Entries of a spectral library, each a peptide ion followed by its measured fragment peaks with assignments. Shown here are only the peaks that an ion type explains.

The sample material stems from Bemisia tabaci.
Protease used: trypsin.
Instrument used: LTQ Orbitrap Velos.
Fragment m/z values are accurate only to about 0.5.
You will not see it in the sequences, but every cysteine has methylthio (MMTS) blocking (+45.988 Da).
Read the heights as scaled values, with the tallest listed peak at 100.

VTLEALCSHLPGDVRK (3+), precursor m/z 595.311
296.3 4 b(3)-18
402.5 6 y(3)
443.5 3 b(4)
500.9 5 b(9)(2+)
504.9 4 y(9)(2+)
528.7 26 y(14)(3+)
574.5 5 y(5)
579.3 17 y(10)(2+)
636.0 16 y(11)(2+)
671.5 45 y(6) or y(12)(2+)
736.1 39 y(13)(2+)
792.6 100 y(14)(2+)
843.1 28 y(15)(2+)
Probability: 0.99

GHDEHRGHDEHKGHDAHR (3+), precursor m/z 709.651
635.4 11 y(5)
691.0 33 y(17)(3+)
692.2 100 y(6)
693.2 27 y(6) 13C
698.2 51 y(12)(2+)
714.4 6 b(6)-18
718.3 6 b(12)(2+)
802.3 7 y(7)-18
873.1 52 b(15)(2+)
909.6 12 y(15)(2+)
967.0 13 y(16)(2+)
977.2 23 b(17)(2+)
1041.3 14 b(9)
1086.4 8 y(9)
1170.4 7 b(10)
Probability: 0.99

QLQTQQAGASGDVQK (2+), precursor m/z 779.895
454.4 4 b(4)-17
546.3 7 y(5)
547.2 1 y(5) 13C
582.3 3 b(5)-17
633.3 21 y(6)
634.3 3 y(6) 13C
659.5 7 y(13)(2+)
704.4 5 y(7)
705.5 1 y(7) 13C
710.4 6 b(6)-17
711.5 1 b(6)-17 13C
761.4 28 y(8)
771.0 100 p-18(2+)
832.3 18 y(9)
833.3 5 y(9) 13C
838.4 3 b(8)-17
909.3 5 b(9)-17
910.3 1 b(9)-17 13C
926.4 3 b(9)
927.3 2 b(9) 13C
943.4 5 y(10)-17
944.4 3 y(10)-17 13C
960.4 12 y(10)
961.3 5 y(10) 13C
1013.3 2 b(10)
1088.4 3 y(11)
1089.4 1 y(11) 13C
1185.4 3 b(12)
1189.4 7 y(12)
1190.4 3 y(12) 13C
1317.5 3 y(13)
1318.4 3 y(13) 13C
Probability: 0.99

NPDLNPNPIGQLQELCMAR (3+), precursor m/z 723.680
440.2 2 b(4)
526.2 13 y(4)
554.2 3 b(5)
637.3 14 b(12)(2+)
639.3 7 y(5)
765.6 23 b(7) or b(14)(2+)
768.3 14 y(6)
822.6 15 b(15)(2+)
896.5 25 y(7)
897.4 4 y(7) 13C
922.0 100 y(16)(2+)
975.3 8 b(9)
998.0 11 b(18)(2+)
1009.5 3 y(8)
1137.5 2 y(9)
1160.5 8 b(11)
1194.4 9 y(10)
Probability: 0.99

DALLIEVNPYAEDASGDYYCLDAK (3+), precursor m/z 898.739
526.2 49 b(5)
590.8 9 y(10)(2+)
655.3 11 b(6)
683.6 8 y(12)(2+)
754.4 40 b(7)
755.5 14 b(7) 13C
758.2 52 y(6)
801.6 34 b(15)(2+)
868.4 25 b(8)
913.7 21 y(16)(2+)
921.2 30 y(7)
968.9 18 b(18)(2+)
971.0 75 y(17)(2+)
1020.3 49 y(18)(2+)
1036.2 25 y(8)
1037.2 8 y(8) 13C
1041.4 12 b(19)-18(2+)
1050.6 24 b(19)(2+)
1084.6 53 y(19)(2+)
1093.3 99 y(9)
1094.4 30 y(9) 13C
1128.5 10 b(10)
1141.5 100 y(20)(2+)
1180.3 64 y(10)
1181.5 74 b(21)(2+) or b(11)-18
1198.0 27 y(21)(2+)
1199.5 13 b(11)
1239.4 13 b(22)(2+)
1328.6 9 b(12)
1495.6 9 y(13)
Probability: 0.99